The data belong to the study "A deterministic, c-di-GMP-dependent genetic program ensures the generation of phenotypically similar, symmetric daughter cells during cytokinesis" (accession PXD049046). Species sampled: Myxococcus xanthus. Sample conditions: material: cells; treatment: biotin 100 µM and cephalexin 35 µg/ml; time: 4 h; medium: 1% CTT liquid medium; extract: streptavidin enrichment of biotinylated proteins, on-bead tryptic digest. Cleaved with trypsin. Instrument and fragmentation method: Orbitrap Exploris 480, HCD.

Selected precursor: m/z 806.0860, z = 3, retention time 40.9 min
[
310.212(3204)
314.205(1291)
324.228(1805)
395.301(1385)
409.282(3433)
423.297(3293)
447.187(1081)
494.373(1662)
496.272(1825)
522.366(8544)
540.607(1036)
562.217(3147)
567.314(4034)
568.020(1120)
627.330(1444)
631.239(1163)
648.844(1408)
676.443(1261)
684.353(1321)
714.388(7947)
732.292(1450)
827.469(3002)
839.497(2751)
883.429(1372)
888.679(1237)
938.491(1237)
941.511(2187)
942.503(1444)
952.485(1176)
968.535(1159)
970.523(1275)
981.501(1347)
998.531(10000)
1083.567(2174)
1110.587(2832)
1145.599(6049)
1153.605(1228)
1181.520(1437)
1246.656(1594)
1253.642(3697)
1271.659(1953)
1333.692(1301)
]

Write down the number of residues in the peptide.
It contains 22 residues.

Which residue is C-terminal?
Residue: lysine (K).

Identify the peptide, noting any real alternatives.
* LPIVVPGYEDSTFGNIFASYVK | very strong

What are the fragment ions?
int. PIV 310.212, b3+ 324.228, a4+ 395.301, int. PIVV 409.282, b4+ 423.297, int. PGYE 447.187, a5+ 494.373, y4+ 496.272, b5+ 522.366, int. PGYED 562.217, y5+ 567.314, b7+ 676.443, y6+ 714.388, y7+ 827.469, b8+ 839.497, y8+ 941.511, b9+ 968.535, y9-NH3+ 981.501, y9+ 998.531, b10+ 1083.567, y10+ 1145.599, y11+ 1246.656, b12-H2O+ 1253.642, b12+ 1271.659, y12+ 1333.692

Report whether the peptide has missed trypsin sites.
None.

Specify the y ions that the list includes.
y4, y5, y6, y7, y8, y9, y10, y11 and y12.

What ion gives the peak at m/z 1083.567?
What appears at m/z 1083.567 is b10+, namely the first 10 residues (LPIVVPGYED), charge 1+.